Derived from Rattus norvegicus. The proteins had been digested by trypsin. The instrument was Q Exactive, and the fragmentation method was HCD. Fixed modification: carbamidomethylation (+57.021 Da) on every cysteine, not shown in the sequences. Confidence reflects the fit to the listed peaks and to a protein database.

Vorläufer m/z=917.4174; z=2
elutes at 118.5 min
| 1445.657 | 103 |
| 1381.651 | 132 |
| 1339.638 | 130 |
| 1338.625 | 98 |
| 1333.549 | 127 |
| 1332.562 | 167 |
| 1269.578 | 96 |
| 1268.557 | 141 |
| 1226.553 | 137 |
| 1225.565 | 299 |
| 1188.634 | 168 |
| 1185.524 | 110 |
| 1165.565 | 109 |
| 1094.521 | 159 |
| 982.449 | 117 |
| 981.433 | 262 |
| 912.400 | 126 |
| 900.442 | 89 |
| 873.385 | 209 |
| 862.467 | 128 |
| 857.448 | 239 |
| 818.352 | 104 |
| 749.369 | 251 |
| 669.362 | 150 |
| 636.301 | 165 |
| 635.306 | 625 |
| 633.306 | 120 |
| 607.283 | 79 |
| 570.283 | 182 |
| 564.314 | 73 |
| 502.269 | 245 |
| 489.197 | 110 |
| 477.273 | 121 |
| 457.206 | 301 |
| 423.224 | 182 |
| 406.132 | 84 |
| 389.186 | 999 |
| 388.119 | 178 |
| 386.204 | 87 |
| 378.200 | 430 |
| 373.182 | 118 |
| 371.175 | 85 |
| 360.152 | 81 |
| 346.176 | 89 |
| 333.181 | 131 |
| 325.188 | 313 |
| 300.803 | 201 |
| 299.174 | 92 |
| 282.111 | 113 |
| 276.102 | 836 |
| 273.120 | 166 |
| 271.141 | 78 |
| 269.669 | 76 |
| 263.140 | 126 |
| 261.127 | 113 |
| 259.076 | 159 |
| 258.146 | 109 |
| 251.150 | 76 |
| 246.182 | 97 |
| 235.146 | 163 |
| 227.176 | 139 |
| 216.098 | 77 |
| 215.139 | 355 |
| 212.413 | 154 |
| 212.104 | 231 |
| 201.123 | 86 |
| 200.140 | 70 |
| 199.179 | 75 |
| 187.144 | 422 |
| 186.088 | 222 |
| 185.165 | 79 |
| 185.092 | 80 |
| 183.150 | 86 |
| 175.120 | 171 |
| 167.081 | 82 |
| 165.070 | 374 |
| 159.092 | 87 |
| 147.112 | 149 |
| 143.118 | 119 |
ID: M(ox)QLIM(ox)LCYNPDFEK 0.99
Mods: oxidation on M1 and oxidation on M5; Formula: C80H124N18O25S3; Theoretical neutral mass: 1832.8147 Da; Cleavages seen: 8 of 13; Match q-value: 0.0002
Peak assignments: y1 = 147.112, b2-CH4SO = 212.104, y2-H2O = 258.146, b2-NH3 = 259.076, b2 = 276.102, b3-CH4SO = 325.188, b3-H2O = 371.175, b3 = 389.186, y3 = 423.224, internal PDFE = 489.197, b4 = 502.269, y5 = 635.306, y7 = 912.400, y9 = 1185.524, y10-CH4SO = 1268.557, y10 = 1332.562, y11-CH4SO = 1381.651, y11 = 1445.657